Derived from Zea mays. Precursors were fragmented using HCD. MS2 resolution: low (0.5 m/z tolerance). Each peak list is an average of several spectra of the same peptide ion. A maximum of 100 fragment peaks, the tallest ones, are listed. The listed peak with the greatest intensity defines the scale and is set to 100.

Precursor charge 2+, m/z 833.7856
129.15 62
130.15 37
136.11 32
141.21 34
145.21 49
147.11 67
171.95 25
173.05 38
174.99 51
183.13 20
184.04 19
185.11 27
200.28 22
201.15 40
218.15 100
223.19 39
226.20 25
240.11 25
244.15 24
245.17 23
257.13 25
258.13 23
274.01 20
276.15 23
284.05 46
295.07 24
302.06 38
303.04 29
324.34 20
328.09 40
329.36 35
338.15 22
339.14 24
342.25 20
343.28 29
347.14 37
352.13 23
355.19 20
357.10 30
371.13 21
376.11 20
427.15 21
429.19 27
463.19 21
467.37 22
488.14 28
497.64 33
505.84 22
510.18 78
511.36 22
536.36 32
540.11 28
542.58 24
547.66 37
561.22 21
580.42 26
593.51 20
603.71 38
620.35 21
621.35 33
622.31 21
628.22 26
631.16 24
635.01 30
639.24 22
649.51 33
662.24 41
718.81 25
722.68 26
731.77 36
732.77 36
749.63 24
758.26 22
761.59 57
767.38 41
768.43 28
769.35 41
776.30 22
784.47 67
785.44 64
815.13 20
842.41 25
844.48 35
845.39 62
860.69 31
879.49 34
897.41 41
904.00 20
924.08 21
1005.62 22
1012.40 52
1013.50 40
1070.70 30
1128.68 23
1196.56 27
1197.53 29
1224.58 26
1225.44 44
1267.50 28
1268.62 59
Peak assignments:
* 147.11 = y1 +K
* 218.15 = y2 +A
* 347.14 = y3 +E
* 510.18 = y4 +Y
* 639.24 = y5 +E
* 897.41 = y7 +EE
* 1012.40 = y8 +D
* 776.30 = y13(2+)
* 173.05 = b2 +DG
* 302.06 = b3 +E
* 540.11 = b5 +AS(+79.97)
* 129.15 = y1-H2O
* 1267.50 = y11-H3PO4
* 284.05 = b3-H2O
* 355.19 = b4-H2O
* 274.01 = a3
* 784.47 = prec-H3PO4(2+)
* 136.11 = imm Y
* 511.36 = y4 M+1
* 1013.50 = y8 M+1
Proposed peptides:
1. DGEAS(+79.97)DDEEEYEAK (99%)
Modified residues: phosphorylation on S5
Elemental formula: C63H92N15O36P
Stretches of unproven order: A4-S5